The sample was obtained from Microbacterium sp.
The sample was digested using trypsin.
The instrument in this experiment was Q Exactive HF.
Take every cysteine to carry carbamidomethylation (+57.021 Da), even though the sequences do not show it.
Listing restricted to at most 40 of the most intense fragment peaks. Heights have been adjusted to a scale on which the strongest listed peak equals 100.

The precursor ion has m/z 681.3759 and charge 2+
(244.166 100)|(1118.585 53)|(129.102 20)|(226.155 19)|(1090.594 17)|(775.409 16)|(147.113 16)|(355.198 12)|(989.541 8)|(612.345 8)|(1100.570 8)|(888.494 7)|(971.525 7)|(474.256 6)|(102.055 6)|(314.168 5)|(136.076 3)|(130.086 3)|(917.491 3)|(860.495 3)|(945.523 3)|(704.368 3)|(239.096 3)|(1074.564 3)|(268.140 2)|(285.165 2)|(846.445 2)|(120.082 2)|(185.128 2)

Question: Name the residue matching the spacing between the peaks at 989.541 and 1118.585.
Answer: That is a gap of 129.044, so it matches glutamate (E) (residue mass 129.043).

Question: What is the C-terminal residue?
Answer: That is lysine (K).

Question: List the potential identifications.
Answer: QRVVEYITEPK, near certain

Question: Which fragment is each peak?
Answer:
ion	m/z
y1+	147.11
y2+	244.17
y4+	474.26
b2+	285.17
b5+	612.35
b6+	775.41
b7+	888.49
b8+	989.54
b9+	1118.59
y1-H2O+	129.10
y1-NH3+	130.09
y2-H2O+	226.16
y3-H2O+	355.20
b2-NH3+	268.14
b8-H2O+	971.53
b9-H2O+	1100.57
a7+	860.50
a9+	1090.59
E immonium	102.06
Y immonium	136.08

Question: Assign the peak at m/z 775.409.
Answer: Peak m/z 775.409 -> b6+: the first 6 residues (QRVVEY), charge 1+.

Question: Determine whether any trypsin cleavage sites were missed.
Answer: 1 (after R2).

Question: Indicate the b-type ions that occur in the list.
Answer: b2, b5, b6, b7, b8 and b9.